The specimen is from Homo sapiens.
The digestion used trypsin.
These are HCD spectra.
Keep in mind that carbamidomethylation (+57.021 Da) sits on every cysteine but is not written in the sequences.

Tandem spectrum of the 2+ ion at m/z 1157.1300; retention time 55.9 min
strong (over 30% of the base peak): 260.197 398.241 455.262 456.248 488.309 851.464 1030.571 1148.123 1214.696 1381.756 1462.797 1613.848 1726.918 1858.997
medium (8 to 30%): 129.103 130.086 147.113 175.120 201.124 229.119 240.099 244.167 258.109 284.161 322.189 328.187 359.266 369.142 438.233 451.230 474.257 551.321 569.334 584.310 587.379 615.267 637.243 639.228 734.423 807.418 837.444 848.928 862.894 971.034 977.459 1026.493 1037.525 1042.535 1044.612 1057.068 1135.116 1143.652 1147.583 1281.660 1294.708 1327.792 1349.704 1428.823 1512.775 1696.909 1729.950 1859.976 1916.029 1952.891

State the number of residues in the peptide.
Number of residues: 23.

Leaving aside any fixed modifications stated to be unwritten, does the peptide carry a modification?
No, none.

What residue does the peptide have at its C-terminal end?
Residue: lysine (K).

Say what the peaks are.
147.11 is y1 +K | 244.17 is y2 +P | 398.24 is y4 +PG | 455.26 is y5 +G | 584.31 is y6 +E | 851.46 is y9 +PGL | 1294.71 is y13 | 1381.76 is y14 +S | 1512.78 is y15 +M | 1613.85 is y16 +T | 807.42 is y16^2+ | 1726.92 is y17 +L | 971.03 is y19^2+ +TI | 1057.07 is y21^2+ +TA | 201.12 is b2 +SL | 474.26 is b5 +TAT | 1349.70 is b13 | 1462.80 is b14 +L | 1729.95 is b17 +PGL | 1859.00 is b18 +E | 1916.03 is b19 +G | 129.10 is y1-H2O | 130.09 is y1-NH3 | 438.23 is y5-NH3 | 284.16 is b3-H2O | 456.25 is b5-H2O | 569.33 is b6-H2O | 1148.12 is p-H2O^2+

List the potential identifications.
#1 SLTATILTMSSSRLPGLEGPGPK	99%

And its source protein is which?
Class A basic helix-loop-helix protein 15 (BHLHA15, Q7RTS1), residues 126 to 148.

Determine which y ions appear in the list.
y1, y2, y4, y5, y6, y9, y13, y14, y15, y16, y17, y19 and y21.

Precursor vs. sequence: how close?
Theory gives m/z 1157.1278; the error is then +1.9 ppm.